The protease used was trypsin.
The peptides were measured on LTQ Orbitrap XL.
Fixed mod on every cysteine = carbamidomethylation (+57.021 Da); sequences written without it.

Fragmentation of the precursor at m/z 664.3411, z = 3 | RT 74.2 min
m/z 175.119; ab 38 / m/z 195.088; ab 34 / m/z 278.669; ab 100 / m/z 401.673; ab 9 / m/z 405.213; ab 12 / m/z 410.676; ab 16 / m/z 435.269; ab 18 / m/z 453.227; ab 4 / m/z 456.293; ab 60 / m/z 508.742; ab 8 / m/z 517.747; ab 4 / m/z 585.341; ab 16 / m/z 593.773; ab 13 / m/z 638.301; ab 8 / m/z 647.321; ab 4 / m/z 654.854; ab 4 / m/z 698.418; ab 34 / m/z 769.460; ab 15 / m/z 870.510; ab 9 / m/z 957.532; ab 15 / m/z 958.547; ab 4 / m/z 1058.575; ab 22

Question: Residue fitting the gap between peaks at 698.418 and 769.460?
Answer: gap=71.042; residue=alanine (A); residue mass=71.037

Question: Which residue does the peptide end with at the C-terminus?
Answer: That is arginine (R).

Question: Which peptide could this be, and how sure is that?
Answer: GHTYHHSLTSTALEPIAR
Match confidence: 0.99

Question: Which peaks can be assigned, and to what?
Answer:
y4: 456.293
y1: 175.119
y6: 698.418
b2: 195.088
y10: 1058.575
b7(2+): 410.676
y5: 585.341
y9: 957.532
y7: 769.460
y8: 870.510
b7-H2O(2+): 401.673
b9-H2O(2+): 508.742
b12-H2O(2+): 638.301
b9(2+): 517.747